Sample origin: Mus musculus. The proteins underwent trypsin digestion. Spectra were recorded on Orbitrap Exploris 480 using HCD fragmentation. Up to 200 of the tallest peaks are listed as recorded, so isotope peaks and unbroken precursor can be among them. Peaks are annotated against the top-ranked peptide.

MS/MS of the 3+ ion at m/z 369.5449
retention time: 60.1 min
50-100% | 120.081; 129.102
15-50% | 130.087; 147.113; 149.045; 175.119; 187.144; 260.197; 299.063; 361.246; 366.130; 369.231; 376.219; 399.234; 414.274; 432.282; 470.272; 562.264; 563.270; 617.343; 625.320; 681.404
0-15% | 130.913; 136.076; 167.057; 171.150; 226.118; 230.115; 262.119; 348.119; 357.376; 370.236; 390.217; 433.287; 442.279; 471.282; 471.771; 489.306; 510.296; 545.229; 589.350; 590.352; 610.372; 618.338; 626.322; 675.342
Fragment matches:
147.113: y1
260.197: y2
361.246: y3
432.282: y4
390.217: b3
562.264: b5
675.342: b6
129.102: y1-H2O
130.087: y1-NH3
414.274: y4-H2O
226.118: b2-NH3
545.229: b5-NH3
262.119: int(NF)
120.081: immonium F
433.287: y4 isotope
563.270: b5 isotope
Proposed peptides:
#1 KNFGDLATIK - 99%
Elemental formula: C50H83N13O15
Mass error: -0.3 ppm
Bond coverage: 6 of 9
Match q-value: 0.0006
From protein: Macrophage mannose receptor 1 (Mrc1, Q61830)
Position in protein: 830-839
Taxon: Mus musculus
Measured neutral mass: 1105.613 Da
Apparently also in the isolation window: RLEAFLTQK (3+), giving y3 376.219, b3 399.234, b4 470.272, y4 489.306, b5 617.343